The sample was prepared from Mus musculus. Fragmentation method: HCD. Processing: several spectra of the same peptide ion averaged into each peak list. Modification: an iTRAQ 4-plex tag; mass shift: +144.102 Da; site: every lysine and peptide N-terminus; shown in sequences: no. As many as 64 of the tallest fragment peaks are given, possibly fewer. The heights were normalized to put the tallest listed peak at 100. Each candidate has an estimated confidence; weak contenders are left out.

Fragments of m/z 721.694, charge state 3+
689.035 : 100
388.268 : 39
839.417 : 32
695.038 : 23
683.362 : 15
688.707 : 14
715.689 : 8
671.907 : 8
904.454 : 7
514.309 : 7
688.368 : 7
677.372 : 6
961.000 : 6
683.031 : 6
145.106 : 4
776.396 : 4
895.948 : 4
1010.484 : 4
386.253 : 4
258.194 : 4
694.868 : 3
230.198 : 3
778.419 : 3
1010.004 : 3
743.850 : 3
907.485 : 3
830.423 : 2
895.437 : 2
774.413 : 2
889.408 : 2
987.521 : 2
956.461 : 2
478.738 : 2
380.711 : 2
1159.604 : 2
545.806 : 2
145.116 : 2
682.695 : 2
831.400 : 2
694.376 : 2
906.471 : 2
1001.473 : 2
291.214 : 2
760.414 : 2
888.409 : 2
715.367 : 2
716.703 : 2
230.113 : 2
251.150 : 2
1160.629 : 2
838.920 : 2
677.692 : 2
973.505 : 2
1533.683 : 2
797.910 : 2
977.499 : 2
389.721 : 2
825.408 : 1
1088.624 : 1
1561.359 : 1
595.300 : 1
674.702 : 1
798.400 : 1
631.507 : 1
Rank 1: LQQYTQATESSGRT[Phospho]PK
Reliability: very likely, 85%
Next best: LQQYTQATESS[Phospho]GRTPK [long shot, 10%]; LQQYTQATES[Phospho]SGRTPK [long shot, 5%]
Calculated mass: 2162.0612 Da
Order not fixed by the main ion series: T8-E9, S10-R13
Peak assignments, assuming the first:
- precursor-H3PO4³⁺, 689.035
- y2, 388.268
- b14-H3PO4²⁺, 839.417
- precursor-H2O³⁺, 715.689
- y15-H3PO4²⁺, 904.454
- b3, 514.309
- b4, 677.372
- cleaved tag, 145.106
- y13-H3PO4²⁺, 776.396
- b2, 386.253
- b1, 258.194
- y12-H3PO4²⁺, 694.868
- a1, 230.198
- b5, 778.419
- y12²⁺, 743.850
- y14²⁺, 889.408
- y8-H3PO4, 987.521
- y7, 956.461
- y7²⁺, 478.738
- y10-H3PO4, 1159.604
- b6, 906.471
- y1, 291.214
- b5-H2O, 760.414
- b14²⁺, 888.409
- int. TQ, 230.113
- b13²⁺, 797.910
- b7, 977.499
- b13²⁺ 13C, 798.400